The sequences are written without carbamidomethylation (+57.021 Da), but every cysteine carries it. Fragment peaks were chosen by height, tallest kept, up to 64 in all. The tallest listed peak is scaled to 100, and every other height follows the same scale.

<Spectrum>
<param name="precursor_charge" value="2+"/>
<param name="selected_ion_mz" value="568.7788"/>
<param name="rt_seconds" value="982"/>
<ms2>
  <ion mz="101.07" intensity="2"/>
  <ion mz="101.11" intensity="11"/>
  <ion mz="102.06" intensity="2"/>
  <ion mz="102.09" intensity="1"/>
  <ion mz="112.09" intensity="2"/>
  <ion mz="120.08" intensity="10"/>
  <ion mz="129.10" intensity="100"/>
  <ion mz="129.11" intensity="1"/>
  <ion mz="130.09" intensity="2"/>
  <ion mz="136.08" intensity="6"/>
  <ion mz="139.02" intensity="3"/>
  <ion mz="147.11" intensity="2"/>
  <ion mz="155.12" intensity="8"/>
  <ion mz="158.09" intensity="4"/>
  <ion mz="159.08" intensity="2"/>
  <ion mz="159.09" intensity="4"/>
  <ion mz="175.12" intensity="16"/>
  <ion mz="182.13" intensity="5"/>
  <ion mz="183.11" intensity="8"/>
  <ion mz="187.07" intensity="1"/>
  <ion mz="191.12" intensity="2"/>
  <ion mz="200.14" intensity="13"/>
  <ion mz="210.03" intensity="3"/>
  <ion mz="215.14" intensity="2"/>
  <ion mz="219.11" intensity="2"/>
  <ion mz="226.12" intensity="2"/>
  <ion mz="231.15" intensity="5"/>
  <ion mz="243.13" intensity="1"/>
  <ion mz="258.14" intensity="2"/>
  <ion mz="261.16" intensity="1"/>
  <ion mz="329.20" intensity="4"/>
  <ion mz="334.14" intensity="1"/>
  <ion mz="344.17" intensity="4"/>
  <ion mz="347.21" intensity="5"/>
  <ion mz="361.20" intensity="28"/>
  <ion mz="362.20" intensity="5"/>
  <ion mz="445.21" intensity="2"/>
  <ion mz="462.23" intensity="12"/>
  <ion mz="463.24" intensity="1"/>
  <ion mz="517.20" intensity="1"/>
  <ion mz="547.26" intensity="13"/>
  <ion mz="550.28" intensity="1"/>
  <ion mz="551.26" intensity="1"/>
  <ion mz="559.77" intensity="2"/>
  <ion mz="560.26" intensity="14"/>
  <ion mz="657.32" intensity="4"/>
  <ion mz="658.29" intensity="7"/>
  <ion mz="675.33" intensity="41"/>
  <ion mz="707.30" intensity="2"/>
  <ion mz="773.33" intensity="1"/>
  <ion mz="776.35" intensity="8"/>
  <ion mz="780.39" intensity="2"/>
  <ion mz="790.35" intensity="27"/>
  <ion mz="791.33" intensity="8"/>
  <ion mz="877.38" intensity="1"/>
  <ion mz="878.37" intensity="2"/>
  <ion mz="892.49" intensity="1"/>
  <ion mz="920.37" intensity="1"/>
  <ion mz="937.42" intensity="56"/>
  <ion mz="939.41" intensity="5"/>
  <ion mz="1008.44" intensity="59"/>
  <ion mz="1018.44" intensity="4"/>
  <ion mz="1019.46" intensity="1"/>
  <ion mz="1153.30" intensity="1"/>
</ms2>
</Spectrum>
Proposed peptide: KAFDQGEWR
Reliability: very strong, 99%
Mods: none; Calculated mass: 1135.5411 Da; Mass error: +1.7 ppm; Matched intensity: 68%; Bonds covered: 7 of 8; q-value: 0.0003; Protein match: Putative aldehyde dehydrogenase DhaS (dhaS, O34660); Position in protein: 68-76
Fragment matches:
101.07,immonium Q
101.11,a1
102.06,immonium E
112.09,immonium R-NH3
120.08,immonium F
158.09,y1-NH3
159.08,int GE-CO
159.09,immonium W
175.12,y1
182.13,b2-H2O
183.11,b2-NH3
187.07,int GE
191.12,int AF-CO
200.14,b2
219.11,int AF
329.20,b3-H2O
334.14,int AFD
344.17,y2-NH3
347.21,b3
361.20,y2
445.21,b4-NH3
462.23,b4
547.26,y4
559.77,precursor-H2O++
560.26,precursor-NH3++
657.32,y5-H2O
658.29,y5-NH3
675.33,y5
773.33,y6-NH3
776.35,b7
790.35,y6
937.42,y7
1008.44,y8

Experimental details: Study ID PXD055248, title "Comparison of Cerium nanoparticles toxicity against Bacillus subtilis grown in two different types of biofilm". The sample is from Bacillus subtilis. Sample conditions: strain: NCIB3610. Protease: trypsin. The peptides were measured on Q Exactive.